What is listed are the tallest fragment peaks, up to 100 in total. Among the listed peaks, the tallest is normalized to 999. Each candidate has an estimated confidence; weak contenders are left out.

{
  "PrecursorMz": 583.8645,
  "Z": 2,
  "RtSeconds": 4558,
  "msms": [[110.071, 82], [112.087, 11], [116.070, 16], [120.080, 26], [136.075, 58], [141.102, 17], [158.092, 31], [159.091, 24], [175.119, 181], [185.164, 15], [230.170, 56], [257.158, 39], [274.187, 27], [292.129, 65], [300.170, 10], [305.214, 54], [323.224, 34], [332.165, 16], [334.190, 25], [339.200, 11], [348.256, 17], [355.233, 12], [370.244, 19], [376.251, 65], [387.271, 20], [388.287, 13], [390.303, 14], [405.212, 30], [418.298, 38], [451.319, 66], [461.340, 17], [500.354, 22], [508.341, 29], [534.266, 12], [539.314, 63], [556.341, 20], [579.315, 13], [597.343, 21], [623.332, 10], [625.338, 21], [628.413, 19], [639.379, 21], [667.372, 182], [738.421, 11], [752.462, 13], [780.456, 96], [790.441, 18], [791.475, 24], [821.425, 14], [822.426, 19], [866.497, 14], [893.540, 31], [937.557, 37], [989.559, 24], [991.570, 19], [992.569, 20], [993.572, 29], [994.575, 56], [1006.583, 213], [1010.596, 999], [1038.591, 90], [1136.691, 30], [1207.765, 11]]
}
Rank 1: (+304.21)-AYQILVR [99%]
Theoretical neutral mass: 1165.7144 Da
Mass error: +0.1 ppm
Intensity explained: 31%
From protein: Hexokinase-2 (Hk2, O08528)
Protein positions: 352-358
Stretches of unproven order: none
Interpreted peaks: imm R-NH3 = 112.087, imm Y = 136.075, y1-NH3 = 158.092, y1 = 175.119, y2-NH3 = 257.158, y2 = 274.187, cleaved tag = 305.214, a1 = 348.256, internal QIL = 355.233, y3-NH3 = 370.244, b1 = 376.251, y3 = 387.271, internal YQI = 405.212, y4 = 500.354, b2 = 539.314, y5 = 628.413, a3 = 639.379, b3 = 667.372, a4 = 752.462, b4 = 780.456, y6 = 791.475, b5 = 893.540

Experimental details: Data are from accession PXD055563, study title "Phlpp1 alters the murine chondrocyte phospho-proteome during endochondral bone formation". The sample was prepared from Mus musculus. Sample details: material: chondrocytes; extract: total protein (unenriched); fraction: 12. Proteins were digested with trypsin. Data acquired on Orbitrap Fusion Lumos.